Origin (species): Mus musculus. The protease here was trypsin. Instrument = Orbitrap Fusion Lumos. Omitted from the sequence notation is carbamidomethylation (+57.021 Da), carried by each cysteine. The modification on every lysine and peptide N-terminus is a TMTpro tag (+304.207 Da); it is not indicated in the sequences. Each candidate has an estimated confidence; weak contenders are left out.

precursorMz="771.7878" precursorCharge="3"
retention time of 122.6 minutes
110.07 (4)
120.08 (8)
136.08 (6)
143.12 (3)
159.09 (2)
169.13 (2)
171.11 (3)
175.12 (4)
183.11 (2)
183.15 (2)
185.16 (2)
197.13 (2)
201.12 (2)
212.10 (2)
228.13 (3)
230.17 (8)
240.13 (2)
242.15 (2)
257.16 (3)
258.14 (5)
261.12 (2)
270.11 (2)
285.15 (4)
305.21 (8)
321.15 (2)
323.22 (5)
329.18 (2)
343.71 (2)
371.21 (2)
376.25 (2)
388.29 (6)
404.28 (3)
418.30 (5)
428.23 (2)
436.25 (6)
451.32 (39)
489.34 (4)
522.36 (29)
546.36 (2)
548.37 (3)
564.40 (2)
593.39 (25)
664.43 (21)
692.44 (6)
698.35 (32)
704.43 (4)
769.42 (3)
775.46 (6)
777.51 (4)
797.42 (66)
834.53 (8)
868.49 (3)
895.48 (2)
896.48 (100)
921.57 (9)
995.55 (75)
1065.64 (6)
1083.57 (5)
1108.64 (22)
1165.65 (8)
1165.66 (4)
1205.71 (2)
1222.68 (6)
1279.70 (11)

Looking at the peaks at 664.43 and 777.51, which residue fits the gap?
A gap of 113.08 fits leucine or isoleucine (L/I), residue mass 113.08.

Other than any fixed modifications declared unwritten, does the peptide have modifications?
The answer is no.

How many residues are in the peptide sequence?
18 residues long.

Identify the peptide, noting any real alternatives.
1) MFDVVVIGGGISGLAAAK	99%

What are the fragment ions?
451.32 y1; 522.36 y2; 593.39 y3; 664.43 y4; 777.51 y5; 834.53 y6; 921.57 y7; 1205.71 y11; 436.25 b1; 698.35 b3; 797.42 b4; 896.48 b5; 995.55 b6; 1108.64 b7; 1165.66 b8; 1222.68 b9; 1279.70 b10; 769.42 a4; 868.49 a5; 143.12 internal IG-CO; 171.11 internal IG; 183.11 internal IS-H2O; 201.12 internal IS; 228.13 internal IGG; 240.13 internal GIS-H2O; 242.15 internal GLA; 258.14 internal GIS; 285.15 internal IGGG; 329.18 internal SGLA; 120.08 imm. F; 305.21 whole tag